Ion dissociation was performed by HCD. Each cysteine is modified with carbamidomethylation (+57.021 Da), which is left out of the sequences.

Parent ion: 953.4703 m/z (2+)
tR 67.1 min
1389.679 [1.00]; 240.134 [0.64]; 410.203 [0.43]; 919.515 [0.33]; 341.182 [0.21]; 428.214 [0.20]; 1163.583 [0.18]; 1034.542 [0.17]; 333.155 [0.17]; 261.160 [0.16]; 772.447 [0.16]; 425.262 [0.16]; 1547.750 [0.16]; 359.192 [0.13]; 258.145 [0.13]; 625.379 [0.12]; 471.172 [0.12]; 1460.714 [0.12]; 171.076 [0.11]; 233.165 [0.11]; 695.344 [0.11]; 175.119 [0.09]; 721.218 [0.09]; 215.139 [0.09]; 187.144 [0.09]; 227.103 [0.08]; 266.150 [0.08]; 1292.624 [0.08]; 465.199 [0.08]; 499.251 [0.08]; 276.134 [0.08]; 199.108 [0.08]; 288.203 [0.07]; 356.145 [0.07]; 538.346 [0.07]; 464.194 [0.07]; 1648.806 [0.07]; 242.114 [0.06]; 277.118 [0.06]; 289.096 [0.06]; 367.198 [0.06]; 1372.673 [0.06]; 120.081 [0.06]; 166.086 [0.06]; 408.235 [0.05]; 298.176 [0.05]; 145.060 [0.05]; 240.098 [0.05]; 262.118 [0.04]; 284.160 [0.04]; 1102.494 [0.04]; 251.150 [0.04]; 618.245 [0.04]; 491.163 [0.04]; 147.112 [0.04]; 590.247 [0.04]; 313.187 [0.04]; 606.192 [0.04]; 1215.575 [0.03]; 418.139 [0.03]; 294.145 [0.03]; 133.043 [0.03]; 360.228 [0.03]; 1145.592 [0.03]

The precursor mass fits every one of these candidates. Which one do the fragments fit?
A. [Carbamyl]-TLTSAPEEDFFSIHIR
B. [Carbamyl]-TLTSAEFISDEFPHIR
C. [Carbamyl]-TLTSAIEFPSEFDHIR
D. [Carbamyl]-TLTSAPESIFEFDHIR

Answer: A

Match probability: 99%
Annotation:
mz,ion
1389.679,y11
240.134,b2-H2O
919.515,y7
341.182,b3-H2O
428.214,b4-H2O
1163.583,y9
1034.542,y8
772.447,y6
425.262,y3
1547.750,y13
359.192,b3
258.145,b2
625.379,y5
471.172,internal-PEED
1460.714,y12
695.344,y11++
175.119,y1
215.139,internal-LT
187.144,internal-LT-CO
227.103,internal-PE
1292.624,y10
499.251,b5-H2O
199.108,internal-PE-CO
288.203,y2
356.145,internal-PEE
538.346,y4
1648.806,y14
120.081,F immonium
408.235,y3-NH3
145.060,b1
251.150,internal-IH
618.245,internal-PEEDF